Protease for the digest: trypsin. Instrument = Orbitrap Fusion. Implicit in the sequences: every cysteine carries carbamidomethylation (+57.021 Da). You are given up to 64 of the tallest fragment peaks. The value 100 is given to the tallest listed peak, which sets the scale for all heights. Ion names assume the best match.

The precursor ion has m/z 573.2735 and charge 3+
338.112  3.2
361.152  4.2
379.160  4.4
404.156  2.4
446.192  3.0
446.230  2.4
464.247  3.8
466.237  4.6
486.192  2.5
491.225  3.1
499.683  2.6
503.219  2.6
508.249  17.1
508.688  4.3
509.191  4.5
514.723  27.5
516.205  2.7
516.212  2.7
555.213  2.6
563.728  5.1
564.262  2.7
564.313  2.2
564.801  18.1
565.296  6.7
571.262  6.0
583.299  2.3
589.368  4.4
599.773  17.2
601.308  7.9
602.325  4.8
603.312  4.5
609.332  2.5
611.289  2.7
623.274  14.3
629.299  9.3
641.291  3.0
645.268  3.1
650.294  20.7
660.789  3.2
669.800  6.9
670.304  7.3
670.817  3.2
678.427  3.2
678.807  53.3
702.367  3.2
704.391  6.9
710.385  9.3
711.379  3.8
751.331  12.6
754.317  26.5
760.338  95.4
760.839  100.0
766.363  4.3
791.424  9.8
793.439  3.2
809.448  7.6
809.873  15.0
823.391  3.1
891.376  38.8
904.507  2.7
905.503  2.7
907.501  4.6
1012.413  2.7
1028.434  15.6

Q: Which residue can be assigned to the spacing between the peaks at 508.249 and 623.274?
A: They sit 115.025 apart, and that matches aspartate (D) (residue mass 115.027).

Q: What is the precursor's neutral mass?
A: (m/z − 1.00728) × 3 = 1716.799 Da.

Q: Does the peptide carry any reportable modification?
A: No modification to report.

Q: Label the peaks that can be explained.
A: internal-YGTG at 379.16, y7^2+ at 446.19, y4-NH3 at 491.23, y4 at 508.25, y8^2+ at 514.72, y9^2+ at 571.26, y10^2+ at 599.77, y5 at 623.27, y11-H2O^2+ at 641.29, y11^2+ at 650.29, y12-H2O^2+ at 669.80, y12-H2O^2+ M+1 at 670.30, y12^2+ at 678.81, y13-H2O^2+ at 751.33, y6 at 754.32, y13^2+ at 760.34, y13^2+ M+1 at 760.84, y14^2+ at 809.87, y7 at 891.38, y8 at 1028.43

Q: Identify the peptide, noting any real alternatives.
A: {"VVYGTGIHHMDFEGR": "very high"}